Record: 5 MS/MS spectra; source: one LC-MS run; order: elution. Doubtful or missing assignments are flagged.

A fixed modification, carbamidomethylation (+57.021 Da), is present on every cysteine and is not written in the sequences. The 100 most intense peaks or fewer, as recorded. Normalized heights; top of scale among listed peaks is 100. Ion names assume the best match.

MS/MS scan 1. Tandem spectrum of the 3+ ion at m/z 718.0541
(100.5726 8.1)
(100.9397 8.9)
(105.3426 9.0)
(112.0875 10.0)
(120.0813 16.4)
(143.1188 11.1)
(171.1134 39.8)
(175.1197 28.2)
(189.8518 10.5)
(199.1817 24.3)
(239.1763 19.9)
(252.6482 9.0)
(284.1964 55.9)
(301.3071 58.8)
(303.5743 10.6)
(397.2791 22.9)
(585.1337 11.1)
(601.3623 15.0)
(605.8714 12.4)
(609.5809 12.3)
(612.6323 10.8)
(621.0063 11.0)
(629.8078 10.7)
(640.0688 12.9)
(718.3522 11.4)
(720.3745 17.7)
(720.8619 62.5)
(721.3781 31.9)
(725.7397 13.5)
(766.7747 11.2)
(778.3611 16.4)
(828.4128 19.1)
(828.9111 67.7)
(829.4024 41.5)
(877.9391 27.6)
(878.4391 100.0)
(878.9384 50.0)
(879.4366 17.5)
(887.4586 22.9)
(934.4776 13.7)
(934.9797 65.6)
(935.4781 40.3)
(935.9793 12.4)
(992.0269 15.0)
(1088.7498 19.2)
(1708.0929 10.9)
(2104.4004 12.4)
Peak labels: 112.0875 [immonium R-NH3], 143.1188 [a2], 171.1134 [b2], 175.1197 [y1], 284.1964 [b3], 397.2791 [b4], 720.8619 [y13^2], 778.3611 [y14^2], 828.9111 [y15^2], 878.4391 [y16^2], 878.9384 [y16^2 iso1], 879.4366 [y16^2 iso2], 887.4586 [y8], 934.9797 [y17^2], 935.4781 [y17^2 iso1], 935.9793 [y17^2 iso2]
Best match: VAIIVTDGRPQDQVN[+0.9840]EVAAR
Match probability: 70%
Next best: VAIIVTDGRPQDQ[+0.9840]VNEVAAR (confidence 15%); anything else (confidence 15%)
Protein: Matrilin-3 (MATN3, O15232)
Organism: Homo sapiens

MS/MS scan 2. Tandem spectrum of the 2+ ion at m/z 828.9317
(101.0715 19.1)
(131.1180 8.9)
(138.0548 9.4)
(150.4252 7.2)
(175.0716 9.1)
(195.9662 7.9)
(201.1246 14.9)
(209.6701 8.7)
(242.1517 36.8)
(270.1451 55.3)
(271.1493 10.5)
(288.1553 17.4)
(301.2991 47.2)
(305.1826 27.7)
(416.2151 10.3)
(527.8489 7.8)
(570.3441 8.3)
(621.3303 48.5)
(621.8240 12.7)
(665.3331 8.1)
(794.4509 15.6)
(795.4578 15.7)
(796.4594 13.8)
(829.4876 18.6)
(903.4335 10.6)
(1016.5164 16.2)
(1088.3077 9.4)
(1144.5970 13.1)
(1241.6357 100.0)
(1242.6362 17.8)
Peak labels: 101.0715 [immonium Q], 175.0716 [b2], 201.1246 [y2-NH3], 242.1517 [int LQ], 270.1451 [b3-H2O], 271.1493 [b3-H2O iso1], 288.1553 [b3], 416.2151 [b4], 621.3303 [y12^2], 903.4335 [y8], 1016.5164 [y9], 1144.5970 [y11], 1241.6357 [y12], 1242.6362 [y12 iso1]
Best match: SSLQPGALDDVENLAK
Match probability: 90%
Molecular formula: C70H117N19O27
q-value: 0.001
Protein: Chondroadherin (CHAD, O15335)
Organism: Homo sapiens

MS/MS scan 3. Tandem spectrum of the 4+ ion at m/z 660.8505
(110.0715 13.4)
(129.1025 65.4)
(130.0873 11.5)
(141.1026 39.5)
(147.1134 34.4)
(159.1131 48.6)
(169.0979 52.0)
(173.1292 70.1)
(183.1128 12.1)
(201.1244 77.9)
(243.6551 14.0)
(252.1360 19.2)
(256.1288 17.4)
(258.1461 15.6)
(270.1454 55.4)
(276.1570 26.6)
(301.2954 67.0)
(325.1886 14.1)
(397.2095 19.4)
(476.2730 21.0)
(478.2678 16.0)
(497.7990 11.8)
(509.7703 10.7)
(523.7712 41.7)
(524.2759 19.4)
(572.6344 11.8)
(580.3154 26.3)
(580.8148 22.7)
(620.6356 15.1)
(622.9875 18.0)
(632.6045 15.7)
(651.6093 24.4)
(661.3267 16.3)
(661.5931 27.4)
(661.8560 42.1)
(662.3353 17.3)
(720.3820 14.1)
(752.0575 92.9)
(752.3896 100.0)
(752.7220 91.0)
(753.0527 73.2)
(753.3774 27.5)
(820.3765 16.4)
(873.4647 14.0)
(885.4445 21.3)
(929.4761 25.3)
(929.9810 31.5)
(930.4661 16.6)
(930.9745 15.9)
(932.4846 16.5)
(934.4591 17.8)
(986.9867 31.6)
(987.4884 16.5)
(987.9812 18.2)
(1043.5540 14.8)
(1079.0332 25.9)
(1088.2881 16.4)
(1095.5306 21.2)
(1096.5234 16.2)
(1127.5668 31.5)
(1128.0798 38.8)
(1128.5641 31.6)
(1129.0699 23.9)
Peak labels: 110.0715 [immonium H], 129.1025 [y1-H2O], 130.0873 [y1-NH3], 141.1026 [int PA-CO], 147.1134 [y1], 169.0979 [int PA], 173.1292 [a2], 183.1128 [b2-H2O], 201.1244 [b2], 258.1461 [y2-H2O], 270.1454 [b3-H2O], 276.1570 [y2], 397.2095 [int PAIN[+0.9840]], 476.2730 [y4], 752.0575 [y19^3], 752.3896 [y19^3 iso1], 752.7220 [y19^3 iso2], 753.0527 [y19^3 iso3], 929.4761 [y15^2], 929.9810 [y15^2 iso1], 932.4846 [y8], 986.9867 [y16^2], 987.4884 [y16^2 iso1], 987.9812 [y16^2 iso2], 1043.5540 [y17^2], 1079.0332 [y18^2], 1095.5306 [y9], 1127.5668 [y19^2]
Best match: ISSVPAIN[+0.9840]NRLEHLYLNNN[+0.9840]SIEK
Match probability: 25%
Next best: ISSVPAIN[+0.9840]NRLEHLYLN[+0.9840]NNSIEK (confidence 20%); ISSVPAIN[+0.9840]NRLEHLYLNN[+0.9840]NSIEK (confidence 15%); ISSVPAINN[+0.9840]RLEHLYLNNN[+0.9840]SIEK (confidence 10%); anything else (confidence 30%)

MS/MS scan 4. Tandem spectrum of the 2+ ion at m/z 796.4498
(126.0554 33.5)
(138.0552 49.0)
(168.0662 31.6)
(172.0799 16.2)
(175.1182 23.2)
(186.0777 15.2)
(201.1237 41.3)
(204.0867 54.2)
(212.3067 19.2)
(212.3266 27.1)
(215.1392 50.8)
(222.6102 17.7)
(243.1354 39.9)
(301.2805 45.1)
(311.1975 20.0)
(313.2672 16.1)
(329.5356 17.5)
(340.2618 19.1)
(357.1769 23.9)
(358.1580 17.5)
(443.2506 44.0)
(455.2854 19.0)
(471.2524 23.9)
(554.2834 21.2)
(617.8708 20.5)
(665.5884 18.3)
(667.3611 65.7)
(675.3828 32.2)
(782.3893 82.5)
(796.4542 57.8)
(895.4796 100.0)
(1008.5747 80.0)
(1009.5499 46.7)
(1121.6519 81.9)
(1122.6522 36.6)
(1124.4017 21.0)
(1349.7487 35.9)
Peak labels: 175.1182 [y1], 215.1392 [a2], 243.1354 [b2], 340.2618 [int LLL], 357.1769 [int DLQ], 358.1580 [b3], 443.2506 [a4], 455.2854 [int N[+0.9840]LLL], 471.2524 [b4], 554.2834 [y4], 617.8708 [y10^2], 667.3611 [y5], 675.3828 [y11^2], 782.3893 [y6], 895.4796 [y7], 1008.5747 [y8], 1121.6519 [y9], 1122.6522 [y9 iso1], 1349.7487 [y11]
Best match: LEN[+0.9840]LLLLDLQHNR
Match probability: 99%
Molecular formula: C70H118N20O22
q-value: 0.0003
Protein: Prolargin (PRELP, P51888)
Organism: Homo sapiens

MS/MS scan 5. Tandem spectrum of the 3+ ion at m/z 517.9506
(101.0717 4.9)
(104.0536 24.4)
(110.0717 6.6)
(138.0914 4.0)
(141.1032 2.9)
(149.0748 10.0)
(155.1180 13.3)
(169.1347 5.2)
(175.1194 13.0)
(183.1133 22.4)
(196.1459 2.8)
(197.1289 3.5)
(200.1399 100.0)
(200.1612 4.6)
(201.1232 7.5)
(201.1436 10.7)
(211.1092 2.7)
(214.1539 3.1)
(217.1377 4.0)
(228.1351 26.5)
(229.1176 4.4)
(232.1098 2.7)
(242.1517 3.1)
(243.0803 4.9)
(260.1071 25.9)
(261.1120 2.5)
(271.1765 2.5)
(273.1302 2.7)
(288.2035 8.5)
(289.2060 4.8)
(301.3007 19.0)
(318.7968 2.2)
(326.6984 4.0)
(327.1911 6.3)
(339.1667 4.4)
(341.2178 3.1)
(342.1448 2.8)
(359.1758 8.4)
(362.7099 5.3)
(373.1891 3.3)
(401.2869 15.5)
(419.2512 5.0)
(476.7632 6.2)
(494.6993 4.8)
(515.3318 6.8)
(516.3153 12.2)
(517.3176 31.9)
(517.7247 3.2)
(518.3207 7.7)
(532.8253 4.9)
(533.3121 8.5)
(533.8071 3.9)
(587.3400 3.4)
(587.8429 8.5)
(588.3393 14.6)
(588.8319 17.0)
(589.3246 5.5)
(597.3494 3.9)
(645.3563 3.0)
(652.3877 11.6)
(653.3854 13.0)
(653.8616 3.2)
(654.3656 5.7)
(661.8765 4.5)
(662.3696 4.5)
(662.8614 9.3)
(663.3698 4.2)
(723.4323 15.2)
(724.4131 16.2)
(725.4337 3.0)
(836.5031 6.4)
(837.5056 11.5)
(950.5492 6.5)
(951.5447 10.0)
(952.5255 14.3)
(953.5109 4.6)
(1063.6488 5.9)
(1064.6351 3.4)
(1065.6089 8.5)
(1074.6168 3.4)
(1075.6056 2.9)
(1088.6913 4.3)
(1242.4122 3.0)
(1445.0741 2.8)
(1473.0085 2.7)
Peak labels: 101.0717 [immonium Q], 104.0536 [immonium M], 110.0717 [immonium H], 175.1194 [y1], 200.1399 [a2], 201.1232 [int LN[+0.9840]-CO], 201.1436 [a2 iso1], 211.1092 [b2-NH3], 214.1539 [int QL-CO], 228.1351 [b2], 229.1176 [int LN[+0.9840]], 242.1517 [int QL], 260.1071 [int MQ], 261.1120 [int MQ iso1], 271.1765 [y2-NH3], 288.2035 [y2], 327.1911 [y5^2], 359.1758 [b3], 362.7099 [y6^2], 373.1891 [int LMQ], 401.2869 [y3], 419.2512 [y7^2], 476.7632 [y8^2], 516.3153 [y4], 533.3121 [y9^2], 662.8614 [y11^2], 724.4131 [y6], 952.5255 [y8], 1065.6089 [y9]
Best match: NLMQLN[+0.9840]LAHN[+0.9840]ILR
Match probability: 99%
Molecular formula: C67H114N20O20S
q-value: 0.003
Protein: Prolargin (PRELP, P51888)
Organism: Homo sapiens

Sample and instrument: Organism of origin: Homo sapiens. The sample: material: articular cartilage; clinical group: normal (Collins grade 0-1); treatment: no treatment; time: 21 days culture; medium: low-glucose phenol red-free DMEM. Enzyme used for proteolysis: trypsin. Instrument: Q Exactive HF-X (fragmentation by HCD).